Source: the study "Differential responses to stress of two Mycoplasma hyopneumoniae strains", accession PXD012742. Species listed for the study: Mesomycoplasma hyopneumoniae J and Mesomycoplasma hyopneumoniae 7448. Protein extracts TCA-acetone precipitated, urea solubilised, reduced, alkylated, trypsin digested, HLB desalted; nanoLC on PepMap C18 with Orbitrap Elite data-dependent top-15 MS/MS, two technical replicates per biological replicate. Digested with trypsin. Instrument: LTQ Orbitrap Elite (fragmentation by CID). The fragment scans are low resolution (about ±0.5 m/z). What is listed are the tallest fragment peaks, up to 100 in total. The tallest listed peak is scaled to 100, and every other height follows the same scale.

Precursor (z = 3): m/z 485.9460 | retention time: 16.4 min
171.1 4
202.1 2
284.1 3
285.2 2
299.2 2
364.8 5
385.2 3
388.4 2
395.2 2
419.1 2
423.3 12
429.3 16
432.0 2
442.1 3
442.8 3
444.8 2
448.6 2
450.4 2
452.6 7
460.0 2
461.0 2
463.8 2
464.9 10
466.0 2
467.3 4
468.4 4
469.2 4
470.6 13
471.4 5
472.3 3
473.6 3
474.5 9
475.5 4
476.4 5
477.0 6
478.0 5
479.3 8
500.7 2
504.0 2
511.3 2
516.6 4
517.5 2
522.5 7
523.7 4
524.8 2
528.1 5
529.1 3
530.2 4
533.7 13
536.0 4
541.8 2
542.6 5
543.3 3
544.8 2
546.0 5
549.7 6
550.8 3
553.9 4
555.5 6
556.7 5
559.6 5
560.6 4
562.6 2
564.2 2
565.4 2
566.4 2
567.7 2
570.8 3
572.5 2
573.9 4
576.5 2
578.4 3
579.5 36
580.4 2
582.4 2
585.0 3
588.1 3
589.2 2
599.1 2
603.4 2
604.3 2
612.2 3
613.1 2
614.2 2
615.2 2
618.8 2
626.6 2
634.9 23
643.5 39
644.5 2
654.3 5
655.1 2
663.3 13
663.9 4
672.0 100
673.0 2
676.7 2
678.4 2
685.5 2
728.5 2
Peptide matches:
1. LGQNDAELVKQIK (prob. 99%)
Modified residues: none | Molecular formula: C63H110N18O21 | Backbone bonds with an ion: 6 of 12 | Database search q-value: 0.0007 | Observed mass: 1454.816 Da
Fragment assignments: y7²⁺ = 429.3, y8²⁺ = 464.9, y10²⁺ = 579.5, y11²⁺ = 643.5, y12²⁺ = 672.0, b2 = 171.1, b3 = 299.2, b9²⁺ = 470.6, y11-NH3²⁺ or y11-H2O²⁺ = 634.9, y12-H2O²⁺ or y12-NH3²⁺ = 663.3